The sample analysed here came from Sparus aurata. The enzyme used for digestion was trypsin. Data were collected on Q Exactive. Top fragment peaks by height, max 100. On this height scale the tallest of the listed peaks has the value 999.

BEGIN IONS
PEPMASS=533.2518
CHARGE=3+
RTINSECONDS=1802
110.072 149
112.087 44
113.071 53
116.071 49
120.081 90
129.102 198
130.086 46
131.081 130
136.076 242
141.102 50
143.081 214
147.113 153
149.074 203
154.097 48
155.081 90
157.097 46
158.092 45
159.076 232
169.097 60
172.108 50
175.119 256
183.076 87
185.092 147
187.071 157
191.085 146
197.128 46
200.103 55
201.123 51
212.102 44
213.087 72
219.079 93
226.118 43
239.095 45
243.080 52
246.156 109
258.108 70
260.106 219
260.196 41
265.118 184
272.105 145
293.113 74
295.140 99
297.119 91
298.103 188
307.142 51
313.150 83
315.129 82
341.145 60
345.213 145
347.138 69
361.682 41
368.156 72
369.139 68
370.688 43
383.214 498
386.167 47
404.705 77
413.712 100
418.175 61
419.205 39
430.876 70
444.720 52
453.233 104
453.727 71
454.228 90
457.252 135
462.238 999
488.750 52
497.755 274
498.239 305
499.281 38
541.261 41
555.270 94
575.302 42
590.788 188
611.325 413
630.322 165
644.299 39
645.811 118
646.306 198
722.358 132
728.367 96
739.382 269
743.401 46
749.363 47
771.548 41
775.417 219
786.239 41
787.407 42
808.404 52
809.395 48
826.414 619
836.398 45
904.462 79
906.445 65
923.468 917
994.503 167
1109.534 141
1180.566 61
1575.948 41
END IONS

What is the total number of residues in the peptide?
15 residues.

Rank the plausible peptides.
- ASMQADAPSQLDHAR [99%]

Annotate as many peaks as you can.
110.072 (Imm-H), 112.087 (Imm-R-NH3), 131.081 (a(2)), 141.102 (internal AP-CO), 157.097 (internal PS-CO), 158.092 (y(1)-NH3), 159.076 (b(2)), 169.097 (internal AP), 172.108 (internal QA-CO), 175.119 (y(1)), 185.092 (internal PS), 187.071 (internal AD), 191.085 (internal SM-CO), 200.103 (internal QA), 219.079 (internal SM), 246.156 (y(2)), 258.108 (internal ADA), 260.106 (internal MQ), 272.105 (b(3)-H2O), 295.140 (internal PSQ-H2O), 313.150 (internal PSQ), 315.129 (internal QAD), 347.138 (internal SMQ), 361.682 (y(6)-NH3++), 383.214 (y(3)), 386.167 (internal QADA), 404.705 (y(7)-H2O++), 413.712 (y(7)++), 418.175 (b(4)), 453.233 (y(8)-H2O++), 453.727 (y(8)-NH3++), 462.238 (y(8)++), 488.750 (y(9)-H2O++), 497.755 (y(9)++), 498.239 (y(4)), 541.261 (internal PSQLD), 555.270 (y(10)++), 590.788 (y(11)++), 611.325 (y(5)), 645.811 (y(12)-H2O++), 646.306 (y(12)-NH3++), 722.358 (y(6)-NH3), 739.382 (y(6)), 808.404 (y(7)-H2O), 809.395 (y(7)-NH3), 826.414 (y(7)), 906.445 (y(8)-NH3), 923.468 (y(8)), 994.503 (y(9)), 1109.534 (y(10)), 1180.566 (y(11))

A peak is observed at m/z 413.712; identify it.
Identity of m/z 413.712: y(7)++ - the last 7 residues (SQLDHAR), charge 2+.

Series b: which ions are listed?
b2 and b4.